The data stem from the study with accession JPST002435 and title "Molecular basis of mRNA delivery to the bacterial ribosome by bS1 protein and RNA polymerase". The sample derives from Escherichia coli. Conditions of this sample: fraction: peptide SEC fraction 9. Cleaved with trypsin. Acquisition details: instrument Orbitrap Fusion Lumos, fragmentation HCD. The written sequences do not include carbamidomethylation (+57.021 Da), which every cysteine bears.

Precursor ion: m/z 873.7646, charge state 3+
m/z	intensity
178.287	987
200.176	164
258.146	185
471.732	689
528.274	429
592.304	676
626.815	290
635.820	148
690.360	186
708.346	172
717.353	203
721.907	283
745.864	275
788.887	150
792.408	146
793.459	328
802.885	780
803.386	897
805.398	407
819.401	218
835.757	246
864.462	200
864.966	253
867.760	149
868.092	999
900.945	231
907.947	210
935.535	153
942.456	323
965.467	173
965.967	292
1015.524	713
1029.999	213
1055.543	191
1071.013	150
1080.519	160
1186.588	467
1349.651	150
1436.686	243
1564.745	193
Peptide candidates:
#1 DEGLRPHHIQSYGNPVEQTWQK	0.90
PTMs: none
Formula: C115H171N35O36
Monoisotopic mass: 2618.2626 Da
Explained intensity: 76%
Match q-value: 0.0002
Taxon: Escherichia coli
Observed mass: 2618.272 Da
Residues whose order the peaks leave open: D1-E2, G3-H7, P15-V16, Q18-K22
Peak labels: 690.360 y5+, 819.401 y6+, 1015.524 y8+, 1186.588 y10+, 1349.651 y11+, 1436.686 y12+, 1564.745 y13+, 907.947 y15++, 792.408 y20+++, 805.398 b7+, 942.456 b8+, 471.732 b8++, 1055.543 b9+, 528.274 b9++, 592.304 b10++, 635.820 b11++, 717.353 b12++, 745.864 b13++, 802.885 b14++, 900.945 b16++, 965.467 b17++, 258.146 y2-NH3+, 626.815 b11-H2O++, 708.346 b12-H2O++, 1071.013 b19-H2O++, 867.760 parent-H2O+++, 868.092 parent-NH3+++, 803.386 b14++ M+1, 965.967 b17++ M+1